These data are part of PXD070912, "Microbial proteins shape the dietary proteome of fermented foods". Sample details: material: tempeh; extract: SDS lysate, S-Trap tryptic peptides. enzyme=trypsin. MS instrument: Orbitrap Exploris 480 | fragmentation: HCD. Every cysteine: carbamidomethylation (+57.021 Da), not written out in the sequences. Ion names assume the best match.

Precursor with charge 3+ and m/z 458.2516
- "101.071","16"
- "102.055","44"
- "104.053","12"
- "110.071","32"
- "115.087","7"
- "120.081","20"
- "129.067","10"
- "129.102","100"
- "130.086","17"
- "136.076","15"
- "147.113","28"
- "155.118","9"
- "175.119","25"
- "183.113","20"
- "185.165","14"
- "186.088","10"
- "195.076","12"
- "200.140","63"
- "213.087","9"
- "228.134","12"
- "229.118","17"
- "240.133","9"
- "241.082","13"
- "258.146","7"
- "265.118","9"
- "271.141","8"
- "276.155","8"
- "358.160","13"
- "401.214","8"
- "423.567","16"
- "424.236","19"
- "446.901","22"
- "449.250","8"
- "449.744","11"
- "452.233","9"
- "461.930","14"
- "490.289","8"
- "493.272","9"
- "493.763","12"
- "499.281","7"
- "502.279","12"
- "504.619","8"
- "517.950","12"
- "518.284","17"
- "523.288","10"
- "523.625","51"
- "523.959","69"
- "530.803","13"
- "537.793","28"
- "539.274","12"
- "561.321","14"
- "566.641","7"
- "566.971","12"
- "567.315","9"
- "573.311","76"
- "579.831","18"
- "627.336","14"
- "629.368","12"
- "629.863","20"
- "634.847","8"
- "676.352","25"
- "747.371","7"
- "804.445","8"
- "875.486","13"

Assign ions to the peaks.
129.102 (y(1)-18), 573.311 (y(11)^2), 200.140 (a(2)), 102.055 (E immonium), 537.793 (y(10)^2), 147.113 (y(1)), 676.352 (y(6)), 130.086 (y(1)-17), 101.071 (Q immonium), 561.321 (y(5)), 875.486 (y(8)), 228.134 (b(2)), 502.279 (y(9)^2), 493.763 (y(9)-17^2), 493.272 (y(9)-18^2), 271.141 (int(AAQ)), 804.445 (y(7)), 490.289 (y(4)), 276.155 (y(2)), 258.146 (y(2)-18)

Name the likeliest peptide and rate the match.
NLAAQAKDATLEK 0.99

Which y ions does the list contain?
y1, y2, y4, y5, y6, y7, y8, y9, y10 and y11.

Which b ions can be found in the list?
b2.

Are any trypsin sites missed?
Uncut after K7; total 1.